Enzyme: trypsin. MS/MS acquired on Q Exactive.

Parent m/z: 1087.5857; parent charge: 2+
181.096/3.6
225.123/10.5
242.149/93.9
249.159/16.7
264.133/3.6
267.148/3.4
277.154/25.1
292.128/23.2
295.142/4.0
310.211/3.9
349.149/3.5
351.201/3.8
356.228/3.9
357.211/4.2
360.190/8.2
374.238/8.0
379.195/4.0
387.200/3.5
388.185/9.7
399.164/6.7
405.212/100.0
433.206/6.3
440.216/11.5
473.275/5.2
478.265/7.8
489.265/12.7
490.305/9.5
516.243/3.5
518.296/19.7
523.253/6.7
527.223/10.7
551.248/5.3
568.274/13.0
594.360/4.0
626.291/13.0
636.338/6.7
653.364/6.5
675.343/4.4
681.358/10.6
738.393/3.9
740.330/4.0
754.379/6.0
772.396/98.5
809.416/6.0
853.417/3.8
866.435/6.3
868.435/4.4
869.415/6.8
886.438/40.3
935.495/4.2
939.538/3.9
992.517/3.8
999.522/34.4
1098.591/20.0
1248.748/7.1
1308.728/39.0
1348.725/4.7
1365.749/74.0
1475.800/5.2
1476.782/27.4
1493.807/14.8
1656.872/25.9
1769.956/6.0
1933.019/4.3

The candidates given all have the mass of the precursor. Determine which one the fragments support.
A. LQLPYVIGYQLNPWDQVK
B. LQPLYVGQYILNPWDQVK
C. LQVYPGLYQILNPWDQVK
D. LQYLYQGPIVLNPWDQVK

(D)
Series b and y, matched ions: 8 for A, 8 for B, 8 for C and 19 for D.

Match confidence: very high, 99%
Marked peaks:
225.123  b(2)-17
242.149  b(2)
249.159  int. YL-28
264.133  int. QY-28
277.154  int. YL
292.128  int. QY
310.211  int. PIV
349.149  int. YQG
356.228  y(3)-18
357.211  y(3)-17
374.238  y(3)
387.200  b(3)-18
388.185  b(3)-17
399.164  int. PWD
405.212  b(3)
440.216  int. YLY
489.265  y(4)
518.296  b(4)
527.223  int. PWDQ
568.274  int. QYLY
626.291  int. PWDQV
653.364  a(5)
675.343  y(5)
681.358  b(5)
754.379  y(6)-18
772.396  y(6)
809.416  b(6)
866.435  b(7)
868.435  y(7)-18
869.415  y(7)-17
886.438  y(7)
999.522  y(8)
1098.591  y(9)
1308.728  y(11)
1348.725  y(12)-17
1365.749  y(12)
1475.800  y(13)-18
1476.782  y(13)-17
1493.807  y(13)
1656.872  y(14)
1769.956  y(15)
1933.019  y(16)